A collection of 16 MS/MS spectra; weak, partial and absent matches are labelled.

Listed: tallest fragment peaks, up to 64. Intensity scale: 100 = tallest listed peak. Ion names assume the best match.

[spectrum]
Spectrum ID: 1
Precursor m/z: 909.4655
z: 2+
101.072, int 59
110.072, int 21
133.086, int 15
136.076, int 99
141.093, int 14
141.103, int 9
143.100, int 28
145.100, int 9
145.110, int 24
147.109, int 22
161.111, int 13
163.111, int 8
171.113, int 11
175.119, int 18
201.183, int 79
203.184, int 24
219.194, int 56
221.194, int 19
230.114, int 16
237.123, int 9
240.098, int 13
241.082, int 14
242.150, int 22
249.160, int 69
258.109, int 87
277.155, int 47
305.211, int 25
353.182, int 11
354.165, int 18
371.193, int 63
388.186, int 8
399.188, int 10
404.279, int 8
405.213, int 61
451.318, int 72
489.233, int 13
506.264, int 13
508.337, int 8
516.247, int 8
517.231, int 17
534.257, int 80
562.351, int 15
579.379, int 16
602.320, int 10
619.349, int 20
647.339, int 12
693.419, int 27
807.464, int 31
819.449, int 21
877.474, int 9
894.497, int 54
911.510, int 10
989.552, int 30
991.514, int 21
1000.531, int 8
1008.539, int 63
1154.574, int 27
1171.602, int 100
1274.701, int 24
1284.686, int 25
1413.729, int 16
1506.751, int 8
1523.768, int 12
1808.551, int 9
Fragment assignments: 451.318 [y1]; 579.379 [y2]; 693.419 [y3]; 807.464 [y4]; 894.497 [y5]; 1008.539 [y6]; 1171.602 [y7]; 1284.686 [y8]; 1413.729 [y9]; 277.155 [b2]; 405.213 [b3]; 534.257 [b4]; 647.339 [b5]; 562.351 [y2-17]; 877.474 [y5-17]; 991.514 [y6-17]; 1154.574 [y7-17]; 1523.768 [y10-18]; 388.186 [b3-17]; 516.247 [b4-18]; 517.231 [b4-17]; 249.160 [a2]; 506.264 [a4]; 619.349 [a5]; 230.114 [internal-QE-28]; 240.098 [internal-QE-18]; 242.150 [internal-LQ]; 258.109 [internal-QE]; 353.182 [internal-LQE-18]; 371.193 [internal-LQE]; 101.072 [immonium Q]; 136.076 [immonium Y]; 305.211 [intact tag]
Possible sequences:
1. YLQEIYNSNNQK(itraq8) (99%)
Observed mass: 1816.916 Da

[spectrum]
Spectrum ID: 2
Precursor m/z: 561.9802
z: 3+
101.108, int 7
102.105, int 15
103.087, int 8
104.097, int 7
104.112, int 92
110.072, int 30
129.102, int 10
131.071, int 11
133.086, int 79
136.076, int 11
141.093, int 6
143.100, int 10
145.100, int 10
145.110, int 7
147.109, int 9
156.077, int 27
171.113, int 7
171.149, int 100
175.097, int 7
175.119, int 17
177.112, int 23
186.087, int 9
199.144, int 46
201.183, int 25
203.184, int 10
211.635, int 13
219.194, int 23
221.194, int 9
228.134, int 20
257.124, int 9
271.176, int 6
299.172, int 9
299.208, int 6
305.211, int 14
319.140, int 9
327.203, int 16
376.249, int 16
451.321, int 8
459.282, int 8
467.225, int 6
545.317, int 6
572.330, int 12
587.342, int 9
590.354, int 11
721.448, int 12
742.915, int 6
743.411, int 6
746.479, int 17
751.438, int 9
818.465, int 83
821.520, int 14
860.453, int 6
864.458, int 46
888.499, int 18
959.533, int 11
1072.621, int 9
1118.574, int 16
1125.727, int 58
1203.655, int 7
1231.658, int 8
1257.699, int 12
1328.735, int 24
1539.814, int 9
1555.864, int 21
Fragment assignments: 175.119 [y1]; 864.458 [y7]; 590.354 [b2]; 818.465 [b4]; 1118.574 [b7]; 1231.658 [b8]; 271.176 [y2-17]; 1203.655 [a8]; 136.076 [immonium Y]; 305.211 [intact tag]
Possible sequences:
1. (itraq8)-ERLDGENIYIR at M+2 (90%)
Observed mass: 1682.919 Da (M+2 peak)

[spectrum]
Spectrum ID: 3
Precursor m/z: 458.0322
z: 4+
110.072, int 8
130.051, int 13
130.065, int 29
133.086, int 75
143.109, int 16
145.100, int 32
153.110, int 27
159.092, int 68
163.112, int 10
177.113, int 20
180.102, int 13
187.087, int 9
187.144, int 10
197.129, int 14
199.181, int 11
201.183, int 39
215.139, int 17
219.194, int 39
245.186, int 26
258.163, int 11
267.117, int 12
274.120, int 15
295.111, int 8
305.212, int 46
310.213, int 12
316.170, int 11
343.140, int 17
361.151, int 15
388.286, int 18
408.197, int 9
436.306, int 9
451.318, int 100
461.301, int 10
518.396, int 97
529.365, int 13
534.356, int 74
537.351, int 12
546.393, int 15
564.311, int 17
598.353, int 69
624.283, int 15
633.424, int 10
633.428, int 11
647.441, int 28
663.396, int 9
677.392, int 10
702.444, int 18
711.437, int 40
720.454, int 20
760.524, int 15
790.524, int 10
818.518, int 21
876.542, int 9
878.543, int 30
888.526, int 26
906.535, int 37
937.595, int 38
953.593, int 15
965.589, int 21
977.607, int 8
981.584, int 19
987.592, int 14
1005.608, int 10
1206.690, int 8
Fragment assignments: 451.318 [y1]; 598.353 [y2]; 711.437 [y3]; 546.393 [b2]; 633.424 [b3]; 720.454 [b4]; 906.535 [b5]; 1005.608 [b6]; 534.356 [y2-64]; 647.441 [y3-64]; 760.524 [y4-64]; 529.365 [b2-17]; 702.444 [b4-18]; 888.526 [b5-18]; 987.592 [b6-18]; 518.396 [a2]; 878.543 [a5]; 977.607 [a6]; 343.140 [internal-SSW-18]; 361.151 [internal-SSW]; 159.092 [immonium W]; 305.212 [intact tag]
Possible sequences:
1. K(itraq8)LSSWVLLM(ox)K(itraq8) (75%)
2. (itraq8)-KLSSWVLLM(ox)K(itraq8) (25%)
Localization is not certain.
Observed mass: 1828.100 Da

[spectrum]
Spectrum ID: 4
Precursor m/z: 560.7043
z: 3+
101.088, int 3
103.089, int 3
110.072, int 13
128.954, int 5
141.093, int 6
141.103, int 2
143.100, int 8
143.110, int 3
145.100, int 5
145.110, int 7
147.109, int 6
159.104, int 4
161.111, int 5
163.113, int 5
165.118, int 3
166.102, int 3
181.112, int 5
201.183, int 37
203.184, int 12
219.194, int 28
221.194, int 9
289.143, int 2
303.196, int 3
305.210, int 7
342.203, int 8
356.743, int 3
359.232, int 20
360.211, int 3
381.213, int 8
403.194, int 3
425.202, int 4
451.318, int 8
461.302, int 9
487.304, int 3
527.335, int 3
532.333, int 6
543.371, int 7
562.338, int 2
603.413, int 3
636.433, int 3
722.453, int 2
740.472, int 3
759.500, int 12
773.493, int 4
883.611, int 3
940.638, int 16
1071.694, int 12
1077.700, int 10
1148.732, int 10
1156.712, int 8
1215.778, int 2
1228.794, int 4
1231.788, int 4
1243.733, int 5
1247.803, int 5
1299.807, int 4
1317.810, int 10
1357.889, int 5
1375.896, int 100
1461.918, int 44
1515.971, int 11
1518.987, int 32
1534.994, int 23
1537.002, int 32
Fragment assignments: 451.318 [y1]; 883.611 [y2]; 940.638 [y3]; 1077.700 [y4]; 1148.732 [y5]; 603.413 [b3]; 740.472 [b4]; 110.072 [immonium H]; 305.210 [intact tag]
Possible sequences:
1. VK(itraq8)AHGK(itraq8)K(itraq8) (85%)
2. something unlisted (15%)
Observed mass: 1679.091 Da

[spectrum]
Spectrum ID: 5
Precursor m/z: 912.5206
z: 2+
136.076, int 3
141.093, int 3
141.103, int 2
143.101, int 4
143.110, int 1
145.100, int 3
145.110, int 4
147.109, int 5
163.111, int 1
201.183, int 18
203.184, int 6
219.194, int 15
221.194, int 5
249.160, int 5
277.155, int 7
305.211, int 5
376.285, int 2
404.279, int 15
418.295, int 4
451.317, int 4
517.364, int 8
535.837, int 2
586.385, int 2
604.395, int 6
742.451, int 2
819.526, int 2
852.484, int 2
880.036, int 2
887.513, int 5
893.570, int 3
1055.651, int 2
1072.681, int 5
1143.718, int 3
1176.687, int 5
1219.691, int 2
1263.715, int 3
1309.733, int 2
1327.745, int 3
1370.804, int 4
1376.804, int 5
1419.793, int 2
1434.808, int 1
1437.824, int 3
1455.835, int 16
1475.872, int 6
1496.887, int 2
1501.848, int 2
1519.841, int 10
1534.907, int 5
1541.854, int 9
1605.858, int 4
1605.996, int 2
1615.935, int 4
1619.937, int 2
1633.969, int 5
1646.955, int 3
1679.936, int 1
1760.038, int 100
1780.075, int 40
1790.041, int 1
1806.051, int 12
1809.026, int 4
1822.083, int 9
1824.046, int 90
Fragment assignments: 451.317 [y1]; 819.526 [y5]; 1072.681 [y7]; 1143.718 [y8]; 1434.808 [y11]; 277.155 [b2]; 1055.651 [y7-17]; 1370.804 [y11-64]; 1646.955 [y13-64]; 1309.733 [b13-64]; 249.160 [a2]; 1824.046 [prec]; 136.076 [immonium Y]; 305.211 [intact tag]
Possible sequences:
1. IYISGM(ox)APRPSLAK(itraq8) (70%)
2. something unlisted (30%)
Observed mass: 1823.027 Da

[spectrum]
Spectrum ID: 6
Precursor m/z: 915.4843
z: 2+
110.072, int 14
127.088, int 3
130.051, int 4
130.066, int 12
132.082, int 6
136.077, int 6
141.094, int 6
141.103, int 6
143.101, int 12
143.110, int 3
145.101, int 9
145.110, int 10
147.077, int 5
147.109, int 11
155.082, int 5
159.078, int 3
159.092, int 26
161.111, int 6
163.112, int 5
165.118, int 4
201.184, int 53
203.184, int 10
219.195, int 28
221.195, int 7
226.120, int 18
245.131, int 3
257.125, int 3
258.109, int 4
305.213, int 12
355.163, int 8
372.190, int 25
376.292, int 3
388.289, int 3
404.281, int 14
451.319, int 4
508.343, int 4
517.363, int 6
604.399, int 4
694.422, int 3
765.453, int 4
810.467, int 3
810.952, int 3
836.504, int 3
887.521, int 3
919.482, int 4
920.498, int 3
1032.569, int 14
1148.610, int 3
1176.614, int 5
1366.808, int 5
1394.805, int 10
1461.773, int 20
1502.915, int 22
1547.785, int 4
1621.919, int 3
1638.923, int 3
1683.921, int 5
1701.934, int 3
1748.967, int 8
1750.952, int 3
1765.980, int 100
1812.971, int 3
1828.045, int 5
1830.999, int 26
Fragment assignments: 147.077 [y1]; 372.190 [y3]; 919.482 [y7]; 1032.569 [y8]; 1683.921 [b11]; 130.051 [y1-17]; 257.125 [y2-18]; 258.109 [y2-17]; 355.163 [y3-17]; 1394.805 [b9-64]; 305.213 [intact tag]
Possible sequences:
1. M(ox)SMK(itraq8)IRPFFPQQ (35%)
2. MSM(ox)K(itraq8)IRPFFPQQ (30%)
3. something unlisted (35%)
Localization is not certain.
Observed mass: 1828.954 Da

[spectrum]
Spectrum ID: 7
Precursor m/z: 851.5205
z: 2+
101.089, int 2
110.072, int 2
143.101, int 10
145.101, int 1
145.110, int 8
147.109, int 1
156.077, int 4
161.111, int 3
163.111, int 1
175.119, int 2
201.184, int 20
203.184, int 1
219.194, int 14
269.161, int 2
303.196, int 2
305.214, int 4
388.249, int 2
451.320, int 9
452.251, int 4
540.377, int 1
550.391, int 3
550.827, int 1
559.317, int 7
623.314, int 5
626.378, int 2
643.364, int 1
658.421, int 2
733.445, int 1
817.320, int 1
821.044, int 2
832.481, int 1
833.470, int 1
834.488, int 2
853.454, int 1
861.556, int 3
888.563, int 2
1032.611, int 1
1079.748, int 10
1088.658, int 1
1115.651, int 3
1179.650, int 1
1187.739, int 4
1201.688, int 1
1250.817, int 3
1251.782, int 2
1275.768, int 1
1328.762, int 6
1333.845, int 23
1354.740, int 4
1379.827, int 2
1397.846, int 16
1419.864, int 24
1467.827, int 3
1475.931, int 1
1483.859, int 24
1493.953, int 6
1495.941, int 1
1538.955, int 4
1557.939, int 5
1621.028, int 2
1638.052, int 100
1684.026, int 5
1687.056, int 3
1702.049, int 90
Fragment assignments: 451.320 [y1]; 550.391 [y2]; 1079.748 [y4]; 540.377 [y4^2+]; 1250.817 [y6]; 452.251 [b1]; 623.314 [b3]; 626.378 [b6^2+]; 559.317 [b3-64]; 1187.739 [b6-64]; 1702.049 [prec]; 305.214 [intact tag]
Possible sequences:
1. (itraq8)-M(ox)GNPK(itraq8)VK(itraq8) (30%)
2. something unlisted (70%)
Observed mass: 1701.026 Da

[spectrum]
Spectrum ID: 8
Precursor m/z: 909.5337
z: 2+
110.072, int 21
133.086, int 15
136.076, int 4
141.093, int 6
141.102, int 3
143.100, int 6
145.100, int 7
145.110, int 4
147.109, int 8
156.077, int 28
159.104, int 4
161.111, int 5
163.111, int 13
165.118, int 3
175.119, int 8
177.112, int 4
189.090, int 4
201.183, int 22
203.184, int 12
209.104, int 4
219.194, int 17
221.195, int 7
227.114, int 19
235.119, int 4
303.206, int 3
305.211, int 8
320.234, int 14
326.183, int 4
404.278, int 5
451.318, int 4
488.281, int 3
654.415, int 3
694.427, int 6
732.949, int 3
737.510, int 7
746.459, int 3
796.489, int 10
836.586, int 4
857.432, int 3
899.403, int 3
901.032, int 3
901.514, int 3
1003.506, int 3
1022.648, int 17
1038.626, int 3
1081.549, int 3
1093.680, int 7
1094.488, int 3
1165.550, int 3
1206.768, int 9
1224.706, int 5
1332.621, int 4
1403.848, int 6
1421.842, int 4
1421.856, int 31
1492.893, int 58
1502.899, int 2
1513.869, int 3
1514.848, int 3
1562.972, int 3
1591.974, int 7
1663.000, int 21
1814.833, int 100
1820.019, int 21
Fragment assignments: 156.077 [y1]; 227.114 [y2]; 326.183 [y3]; 1081.549 [y11]; 737.510 [b1]; 836.586 [b2]; 1022.648 [b4]; 1093.680 [b5]; 1206.768 [b6]; 654.415 [b7^2+]; 1421.856 [b8]; 1492.893 [b9]; 1591.974 [b10]; 796.489 [b10^2+]; 1663.000 [b11]; 209.104 [y2-18]; 1403.848 [b8-18]; 901.032 [prec-17^2+]; 110.072 [immonium H]; 305.211 [intact tag]
Possible sequences:
1. (itraq8)-K(itraq8)VADALTNAVAH (99%)
Observed mass: 1817.053 Da

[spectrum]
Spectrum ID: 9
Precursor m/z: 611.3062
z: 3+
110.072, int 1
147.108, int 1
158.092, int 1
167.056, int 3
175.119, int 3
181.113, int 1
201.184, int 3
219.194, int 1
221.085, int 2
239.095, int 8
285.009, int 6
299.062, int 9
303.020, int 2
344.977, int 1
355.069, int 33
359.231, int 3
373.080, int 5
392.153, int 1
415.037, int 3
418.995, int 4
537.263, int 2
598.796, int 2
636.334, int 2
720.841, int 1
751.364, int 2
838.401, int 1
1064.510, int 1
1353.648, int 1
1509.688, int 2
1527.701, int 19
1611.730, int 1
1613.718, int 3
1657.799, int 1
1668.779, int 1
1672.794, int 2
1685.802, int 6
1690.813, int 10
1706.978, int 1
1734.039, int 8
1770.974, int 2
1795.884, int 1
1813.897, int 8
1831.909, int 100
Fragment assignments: 175.119 [y1]; 537.263 [y5]; 636.334 [y6]; 751.364 [y7]; 1353.648 [y13]; 720.841 [y14^2+]; 598.796 [b9^2+]; 1657.799 [b14]; 158.092 [y1-17]; 1831.909 [prec]
Possible sequences:
1. (itraq8)-SSGSQSSRDVTSSSR (80%)
2. something unlisted (20%)
Observed mass: 1830.897 Da

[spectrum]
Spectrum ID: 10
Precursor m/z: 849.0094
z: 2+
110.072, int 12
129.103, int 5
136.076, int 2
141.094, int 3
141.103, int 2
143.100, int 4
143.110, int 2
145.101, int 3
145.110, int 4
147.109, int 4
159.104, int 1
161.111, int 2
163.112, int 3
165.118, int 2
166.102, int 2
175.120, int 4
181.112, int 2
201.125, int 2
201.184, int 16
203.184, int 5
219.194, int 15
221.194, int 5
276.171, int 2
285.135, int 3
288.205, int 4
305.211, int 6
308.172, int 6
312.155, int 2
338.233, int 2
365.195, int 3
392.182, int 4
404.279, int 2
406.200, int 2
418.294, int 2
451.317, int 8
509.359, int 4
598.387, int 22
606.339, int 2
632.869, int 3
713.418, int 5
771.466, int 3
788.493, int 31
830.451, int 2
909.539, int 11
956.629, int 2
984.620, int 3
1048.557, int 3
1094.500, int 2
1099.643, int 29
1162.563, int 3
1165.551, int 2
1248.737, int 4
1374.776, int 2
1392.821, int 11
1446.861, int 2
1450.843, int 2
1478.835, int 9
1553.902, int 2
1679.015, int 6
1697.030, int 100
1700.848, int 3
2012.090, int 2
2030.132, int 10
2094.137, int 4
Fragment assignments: 451.317 [y1]; 598.387 [y2]; 713.418 [y3]; 909.539 [y5]; 418.294 [b1]; 788.493 [b4]; 984.620 [b6]; 1099.643 [b7]; 771.466 [b4-17]; 1697.030 [prec]; 312.155 [internal-VDP]; 305.211 [intact tag]
Possible sequences:
1. (itraq8)-LRVDPVN(deam)FK(itraq8) (99%)
Observed mass: 1696.004 Da

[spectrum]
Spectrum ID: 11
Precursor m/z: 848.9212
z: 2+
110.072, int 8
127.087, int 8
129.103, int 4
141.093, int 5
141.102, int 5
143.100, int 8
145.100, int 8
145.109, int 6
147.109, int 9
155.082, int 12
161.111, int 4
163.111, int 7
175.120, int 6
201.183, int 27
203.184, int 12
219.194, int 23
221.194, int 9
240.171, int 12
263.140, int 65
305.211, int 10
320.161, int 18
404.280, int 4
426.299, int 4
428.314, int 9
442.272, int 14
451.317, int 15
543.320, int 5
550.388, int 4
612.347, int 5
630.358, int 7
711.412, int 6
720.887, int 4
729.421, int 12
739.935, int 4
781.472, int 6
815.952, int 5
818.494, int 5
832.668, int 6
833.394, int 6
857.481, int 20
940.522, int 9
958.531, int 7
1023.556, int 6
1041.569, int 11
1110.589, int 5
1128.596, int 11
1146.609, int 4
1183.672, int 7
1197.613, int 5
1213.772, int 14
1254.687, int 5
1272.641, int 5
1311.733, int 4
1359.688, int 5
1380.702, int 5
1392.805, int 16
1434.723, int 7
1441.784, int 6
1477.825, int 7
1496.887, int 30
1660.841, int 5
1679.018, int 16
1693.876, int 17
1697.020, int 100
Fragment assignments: 263.140 [y2]; 320.161 [y3]; 442.272 [b1]; 543.320 [b2]; 630.358 [b3]; 729.421 [b4]; 857.481 [b5]; 958.531 [b6]; 1146.609 [b8]; 1434.723 [b12]; 612.347 [b3-18]; 711.412 [b4-18]; 940.522 [b6-18]; 1041.569 [b7-18]; 1128.596 [b8-18]; 1272.641 [b10-18]; 1359.688 [b11-18]; 110.072 [immonium H]; 305.211 [intact tag]
Possible sequences:
1. (itraq8)-HTSVQTTSSGSGPF (99%)
Observed mass: 1695.828 Da

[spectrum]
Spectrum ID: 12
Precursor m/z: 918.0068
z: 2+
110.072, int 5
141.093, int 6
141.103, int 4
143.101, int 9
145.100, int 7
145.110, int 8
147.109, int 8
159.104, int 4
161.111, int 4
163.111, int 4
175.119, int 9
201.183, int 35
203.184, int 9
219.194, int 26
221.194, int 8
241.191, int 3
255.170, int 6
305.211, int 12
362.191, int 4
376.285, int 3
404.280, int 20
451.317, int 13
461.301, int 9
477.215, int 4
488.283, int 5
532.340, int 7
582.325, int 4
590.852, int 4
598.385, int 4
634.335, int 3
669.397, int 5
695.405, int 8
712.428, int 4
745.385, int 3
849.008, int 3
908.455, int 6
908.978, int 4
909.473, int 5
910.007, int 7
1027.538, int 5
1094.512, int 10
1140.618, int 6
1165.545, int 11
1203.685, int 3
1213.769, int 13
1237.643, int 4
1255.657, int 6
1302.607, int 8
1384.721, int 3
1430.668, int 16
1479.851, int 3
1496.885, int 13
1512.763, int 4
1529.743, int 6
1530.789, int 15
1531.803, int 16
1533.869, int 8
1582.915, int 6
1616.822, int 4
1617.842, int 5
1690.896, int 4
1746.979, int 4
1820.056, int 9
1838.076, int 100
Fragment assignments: 451.317 [y1]; 598.385 [y2]; 712.428 [y3]; 1027.538 [y6]; 1140.618 [y7]; 1255.657 [y8]; 695.405 [b3]; 1237.643 [b8]; 1384.721 [b9]; 305.211 [intact tag]
Possible sequences:
1. FK(itraq8)DLGEENFK(itraq8) (85%)
2. something unlisted (15%)
Observed mass: 1833.999 Da

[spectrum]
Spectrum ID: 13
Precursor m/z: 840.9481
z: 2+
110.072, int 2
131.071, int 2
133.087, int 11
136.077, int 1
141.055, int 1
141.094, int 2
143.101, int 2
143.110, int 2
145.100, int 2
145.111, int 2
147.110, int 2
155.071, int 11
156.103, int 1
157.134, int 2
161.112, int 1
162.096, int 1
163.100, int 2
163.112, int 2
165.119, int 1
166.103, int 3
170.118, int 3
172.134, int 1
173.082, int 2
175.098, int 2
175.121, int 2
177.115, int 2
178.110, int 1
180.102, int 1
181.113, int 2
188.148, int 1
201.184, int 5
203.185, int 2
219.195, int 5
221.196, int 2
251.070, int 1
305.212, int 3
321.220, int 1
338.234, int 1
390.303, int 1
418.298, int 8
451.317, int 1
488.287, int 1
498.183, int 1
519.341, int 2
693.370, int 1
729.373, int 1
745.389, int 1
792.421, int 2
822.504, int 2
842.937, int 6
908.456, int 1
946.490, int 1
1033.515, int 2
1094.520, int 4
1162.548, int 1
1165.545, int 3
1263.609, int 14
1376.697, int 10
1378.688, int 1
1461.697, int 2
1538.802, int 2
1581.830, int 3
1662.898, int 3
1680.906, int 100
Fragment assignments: 946.490 [y8]; 1033.515 [y9]; 1162.548 [y10]; 1263.609 [y11]; 418.298 [b1]; 519.341 [b2]; 390.303 [a1]; 1680.906 [prec]; 305.212 [intact tag]
Possible sequences:
1. (itraq8)-ITESEEVVSREV (60%)
2. something unlisted (40%)
Observed mass: 1679.882 Da

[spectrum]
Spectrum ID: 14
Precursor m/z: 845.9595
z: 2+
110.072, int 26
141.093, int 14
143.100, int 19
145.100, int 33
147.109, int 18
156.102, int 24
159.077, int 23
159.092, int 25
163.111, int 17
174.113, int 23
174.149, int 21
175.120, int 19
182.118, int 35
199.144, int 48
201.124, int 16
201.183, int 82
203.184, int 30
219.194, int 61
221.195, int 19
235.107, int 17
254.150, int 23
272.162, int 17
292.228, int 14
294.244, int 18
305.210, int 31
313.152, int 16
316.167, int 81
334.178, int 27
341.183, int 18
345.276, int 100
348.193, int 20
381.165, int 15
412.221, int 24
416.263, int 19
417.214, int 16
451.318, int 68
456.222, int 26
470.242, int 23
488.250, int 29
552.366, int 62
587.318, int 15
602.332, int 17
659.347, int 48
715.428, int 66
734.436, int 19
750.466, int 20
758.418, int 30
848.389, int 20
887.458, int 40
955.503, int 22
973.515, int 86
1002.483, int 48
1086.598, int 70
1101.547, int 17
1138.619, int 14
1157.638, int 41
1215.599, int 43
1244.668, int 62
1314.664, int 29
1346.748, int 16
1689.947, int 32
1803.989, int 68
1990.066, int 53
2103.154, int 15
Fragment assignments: 451.318 [y1]; 552.366 [y2]; 715.428 [y3]; 973.515 [y5]; 1086.598 [y6]; 1157.638 [y7]; 1244.668 [y8]; 334.178 [b3]; 955.503 [y5-18]; 316.167 [b3-18]; 587.318 [b6-18]; 254.150 [internal-LSA-18]; 272.162 [internal-LSA]; 348.193 [internal-SFL]; 305.210 [intact tag]
Possible sequences:
1. VSFLSALEEYTK(itraq8) (99%)
Observed mass: 1689.904 Da

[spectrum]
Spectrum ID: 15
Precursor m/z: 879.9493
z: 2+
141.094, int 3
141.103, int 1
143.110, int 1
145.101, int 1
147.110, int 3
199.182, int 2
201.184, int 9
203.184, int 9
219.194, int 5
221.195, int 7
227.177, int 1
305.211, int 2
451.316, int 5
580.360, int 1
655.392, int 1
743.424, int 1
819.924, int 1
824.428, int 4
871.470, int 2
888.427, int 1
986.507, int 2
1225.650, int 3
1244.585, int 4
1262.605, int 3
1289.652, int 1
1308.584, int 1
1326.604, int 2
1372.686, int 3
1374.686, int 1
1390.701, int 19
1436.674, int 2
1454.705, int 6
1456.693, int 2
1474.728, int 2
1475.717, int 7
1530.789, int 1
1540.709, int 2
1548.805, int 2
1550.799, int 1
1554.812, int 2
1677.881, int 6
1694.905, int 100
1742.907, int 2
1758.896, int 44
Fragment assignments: 451.316 [y1]; 580.360 [y2]; 743.424 [y3]; 871.470 [y4]; 986.507 [y5]; 1289.652 [y7]; 227.177 [b2]; 888.427 [b7]; 1308.584 [b10]; 1225.650 [y7-64]; 824.428 [b7-64]; 1244.585 [b10-64]; 199.182 [a2]; 1758.896 [prec]; 305.211 [intact tag]
Possible sequences:
1. ILNEM(ox)RDQYEK(itraq8) (90%)
Observed mass: 1757.884 Da

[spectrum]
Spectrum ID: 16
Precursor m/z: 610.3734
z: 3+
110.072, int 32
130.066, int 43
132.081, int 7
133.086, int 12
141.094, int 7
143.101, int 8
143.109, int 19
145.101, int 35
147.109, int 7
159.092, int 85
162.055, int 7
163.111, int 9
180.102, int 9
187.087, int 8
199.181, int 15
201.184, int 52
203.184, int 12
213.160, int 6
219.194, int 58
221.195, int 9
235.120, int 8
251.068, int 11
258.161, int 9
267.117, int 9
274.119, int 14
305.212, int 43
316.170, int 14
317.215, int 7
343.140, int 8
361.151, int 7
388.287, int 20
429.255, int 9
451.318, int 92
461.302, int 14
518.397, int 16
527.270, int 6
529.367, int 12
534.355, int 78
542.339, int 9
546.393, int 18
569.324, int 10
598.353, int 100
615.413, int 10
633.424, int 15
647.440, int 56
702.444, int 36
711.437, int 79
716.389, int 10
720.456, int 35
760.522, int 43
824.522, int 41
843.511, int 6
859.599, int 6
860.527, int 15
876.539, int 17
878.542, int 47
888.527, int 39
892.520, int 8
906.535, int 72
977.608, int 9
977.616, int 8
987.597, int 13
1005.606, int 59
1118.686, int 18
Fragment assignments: 451.318 [y1]; 598.353 [y2]; 711.437 [y3]; 824.522 [y4]; 546.393 [b2]; 633.424 [b3]; 317.215 [b3^2+]; 720.456 [b4]; 906.535 [b5]; 1005.606 [b6]; 1118.686 [b7]; 534.355 [y2-64]; 647.440 [y3-64]; 760.522 [y4-64]; 529.367 [b2-17]; 615.413 [b3-18]; 702.444 [b4-18]; 888.527 [b5-18]; 987.597 [b6-18]; 518.397 [a2]; 878.542 [a5]; 977.608 [a6]; 213.160 [internal-VL]; 274.119 [internal-SW]; 343.140 [internal-SSW-18]; 361.151 [internal-SSW]; 159.092 [immonium W]; 305.212 [intact tag]
Possible sequences:
1. K(itraq8)LSSWVLLM(ox)K(itraq8) (70%)
2. (itraq8)-KLSSWVLLM(ox)K(itraq8) (25%)
Localization is not certain.
Observed mass: 1828.098 Da

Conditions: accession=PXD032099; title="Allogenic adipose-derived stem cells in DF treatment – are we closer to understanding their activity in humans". Species sampled: Homo sapiens. The digesting enzyme was trypsin. Measured on Q Exactive. Multiply charged fragments may be listed at their singly charged m/z, since the data were charge-deconvoluted.